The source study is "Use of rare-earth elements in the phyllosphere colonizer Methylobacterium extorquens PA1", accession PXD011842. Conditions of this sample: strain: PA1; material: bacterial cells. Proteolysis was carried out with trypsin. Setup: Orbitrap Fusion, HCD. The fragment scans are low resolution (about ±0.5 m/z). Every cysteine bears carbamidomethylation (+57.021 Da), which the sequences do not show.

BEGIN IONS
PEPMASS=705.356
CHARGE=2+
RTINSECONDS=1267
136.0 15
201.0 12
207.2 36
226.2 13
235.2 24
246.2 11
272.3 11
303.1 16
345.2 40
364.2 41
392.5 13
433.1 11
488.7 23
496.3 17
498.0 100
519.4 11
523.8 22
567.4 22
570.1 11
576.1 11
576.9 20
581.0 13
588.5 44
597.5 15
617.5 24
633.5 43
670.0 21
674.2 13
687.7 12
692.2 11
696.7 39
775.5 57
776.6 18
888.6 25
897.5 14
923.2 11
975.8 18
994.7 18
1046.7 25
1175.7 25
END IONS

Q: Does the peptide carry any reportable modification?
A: No modifications to list.

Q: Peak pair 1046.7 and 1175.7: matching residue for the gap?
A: Gap of 129.0 observed, consistent with residue mass 129.0 for glutamate (E).

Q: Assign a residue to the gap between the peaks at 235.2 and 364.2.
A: Between the peaks lies a gap of 129.0, matching glutamate (E), for which the residue mass is 129.0.

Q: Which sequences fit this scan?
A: AYEASLAAGGSERK
Match confidence: almost certain, 99%

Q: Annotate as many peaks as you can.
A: 519.4 [y4]; 633.5 [y6]; 775.5 [y8]; 888.6 [y9]; 1046.7 [y11]; 523.8 [y11^2]; 1175.7 [y12]; 588.5 [y12^2]; 670.0 [y13^2]; 235.2 [b2]; 364.2 [b3]; 617.5 [b6-H2O]; 207.2 [a2]; 696.7 [prec-H2O^2]; 136.0 [Imm-Y]; 776.6 [y8 13C]

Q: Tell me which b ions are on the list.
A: b2 and b3.

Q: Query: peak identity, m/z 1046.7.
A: The signal at m/z 1046.7 corresponds to y11, namely the last 11 residues (ASLAAGGSERK), charge 1+.

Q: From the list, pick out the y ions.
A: y4, y6, y8, y9, y11, y12 and y13.